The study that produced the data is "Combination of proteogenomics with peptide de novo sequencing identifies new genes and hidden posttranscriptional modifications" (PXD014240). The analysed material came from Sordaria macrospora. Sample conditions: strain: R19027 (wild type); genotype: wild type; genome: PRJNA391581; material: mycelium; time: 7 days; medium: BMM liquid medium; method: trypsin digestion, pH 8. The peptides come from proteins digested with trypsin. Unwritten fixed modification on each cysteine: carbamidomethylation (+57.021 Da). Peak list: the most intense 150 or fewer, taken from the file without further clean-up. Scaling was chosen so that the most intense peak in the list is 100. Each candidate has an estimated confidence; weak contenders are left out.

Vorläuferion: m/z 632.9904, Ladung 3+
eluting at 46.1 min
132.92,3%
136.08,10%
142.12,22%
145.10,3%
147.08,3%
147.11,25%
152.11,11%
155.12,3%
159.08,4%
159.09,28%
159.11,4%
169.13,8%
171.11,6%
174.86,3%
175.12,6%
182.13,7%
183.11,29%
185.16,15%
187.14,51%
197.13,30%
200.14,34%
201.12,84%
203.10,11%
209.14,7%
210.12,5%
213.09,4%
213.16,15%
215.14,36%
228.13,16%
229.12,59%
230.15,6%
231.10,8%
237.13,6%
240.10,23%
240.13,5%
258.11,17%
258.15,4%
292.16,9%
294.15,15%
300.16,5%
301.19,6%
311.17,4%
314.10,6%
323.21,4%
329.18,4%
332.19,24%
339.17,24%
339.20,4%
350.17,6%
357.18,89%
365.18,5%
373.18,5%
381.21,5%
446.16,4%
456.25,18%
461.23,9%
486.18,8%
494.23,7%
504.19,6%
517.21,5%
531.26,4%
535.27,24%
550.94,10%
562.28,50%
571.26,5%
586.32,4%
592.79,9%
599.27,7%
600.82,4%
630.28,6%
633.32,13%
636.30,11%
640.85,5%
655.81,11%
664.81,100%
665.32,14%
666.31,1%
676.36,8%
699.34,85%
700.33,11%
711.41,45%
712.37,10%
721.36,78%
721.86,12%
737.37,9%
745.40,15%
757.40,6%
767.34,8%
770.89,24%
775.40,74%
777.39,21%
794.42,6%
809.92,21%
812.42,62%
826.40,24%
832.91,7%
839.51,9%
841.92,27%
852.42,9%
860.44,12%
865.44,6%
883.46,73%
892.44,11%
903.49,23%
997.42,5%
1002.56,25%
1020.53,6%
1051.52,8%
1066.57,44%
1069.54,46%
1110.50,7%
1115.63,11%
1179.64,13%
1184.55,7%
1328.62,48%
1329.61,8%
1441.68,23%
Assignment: VEQVLGSDWALHTEGQK - 0.90
PTMs: none
Molecular formula: C83H129N23O28
Monoisotopic mass: 1895.9377 Da
Error: +6.1 ppm
Matched intensity: 59%
Cleavages seen: 14 of 16
Taxon: Sordaria macrospora
Residues whose order the peaks leave open: V1-E2, G15-Q16
Ions assigned: y1 = 147.11, imm. W = 159.09, LG internal = 171.11, VL-CO internal = 185.16, QV-CO internal = 200.14, a2 = 201.12, TE-CO internal = 203.10, TE-H2O internal = 213.09, VL internal = 213.16, QV internal = 228.13, b2 = 229.12, TE internal = 231.10, EQ-H2O internal = 240.10, EQ internal = 258.11, a3 = 329.18, y3 = 332.19, b3-H2O = 339.17, y6++ = 350.17, b3 = 357.18, b4 = 456.25, y4 = 461.23, y9++ = 535.27, y5 = 562.28, y10++ = 592.79, y11++ = 636.30, y12-H2O++ = 655.81, y12++ = 664.81, y12++ M+1 = 665.32, y6 = 699.34, y13++ = 721.36, y13++ M+1 = 721.86, y14++ = 770.89, y7-H2O = 794.42, y7 = 812.42, y15-NH3++ = 826.40, y8-H2O = 865.44, y8 = 883.46, y9-H2O = 1051.52, y9 = 1069.54, y10 = 1184.55, y12 = 1328.62, y13 = 1441.68
Apparently also in the isolation window: LTESDATLYKPALEAM(+15.99)K [z=3] - b2 = 215.14, y2 = 294.15, y3 = 365.18, y4 = 494.23, y7 = 775.40, y8 = 903.49, y10 = 1179.64